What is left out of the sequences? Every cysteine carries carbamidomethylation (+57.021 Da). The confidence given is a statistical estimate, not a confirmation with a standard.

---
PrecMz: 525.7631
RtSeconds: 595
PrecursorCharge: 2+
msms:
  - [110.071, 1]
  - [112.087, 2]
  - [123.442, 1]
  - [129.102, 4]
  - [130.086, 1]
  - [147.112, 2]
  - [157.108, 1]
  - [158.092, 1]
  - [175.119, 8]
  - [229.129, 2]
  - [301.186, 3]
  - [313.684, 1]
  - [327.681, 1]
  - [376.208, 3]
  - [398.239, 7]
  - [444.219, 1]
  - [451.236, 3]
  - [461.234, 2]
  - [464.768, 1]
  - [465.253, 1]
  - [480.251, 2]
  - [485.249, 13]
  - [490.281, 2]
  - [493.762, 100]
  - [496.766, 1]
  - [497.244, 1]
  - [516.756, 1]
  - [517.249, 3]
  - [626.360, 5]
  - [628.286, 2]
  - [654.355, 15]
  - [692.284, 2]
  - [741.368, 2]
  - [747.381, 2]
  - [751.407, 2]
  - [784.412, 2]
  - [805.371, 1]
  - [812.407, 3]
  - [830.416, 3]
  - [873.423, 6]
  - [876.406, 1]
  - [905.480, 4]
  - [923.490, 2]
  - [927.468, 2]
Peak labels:
175.119 → y1
490.281 → y4
747.381 → y6
692.284 → b5
805.371 → b6
876.406 → b7
157.108 → y1-H2O
158.092 → y1-NH3
229.129 → y2-NH3
830.416 → y7-CH4SO
497.244 → b4-CH4SO
628.286 → b5-CH4SO
741.368 → b6-CH4SO
812.407 → b7-CH4SO
493.762 → p-CH4SO(2+)
516.756 → p-H2O(2+)
517.249 → p-NH3(2+)
112.087 → immonium R-NH3
Top hit: RM(ox)QEMIAR
Probability correct: 90%
PTMs: oxidation on M2; Calculated monoisotopic mass: 1049.5110 Da; Error: +0.6 ppm; Intensity explained: 61%; Cleavages seen: 5 of 7; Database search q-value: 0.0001; Protein match: Septin-2 (SEPTIN2, Q15019); Position in protein: 331-338; Observed mass: 1049.512 Da
Apparently also in the isolation window: ASERPLPPGK, 2+, precursor 526.30. Ions: y1 147.112, y3 301.186, y4 398.239, b4 444.219, b6 654.355, b7 751.407, b9 905.480

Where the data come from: Sample species: Homo sapiens. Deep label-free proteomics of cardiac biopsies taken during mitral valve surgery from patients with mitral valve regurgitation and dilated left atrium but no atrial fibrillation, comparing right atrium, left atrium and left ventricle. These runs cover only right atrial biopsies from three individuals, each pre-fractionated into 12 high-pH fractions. For digestion, trypsin was used. Data were collected with HCD fragmentation on Q Exactive.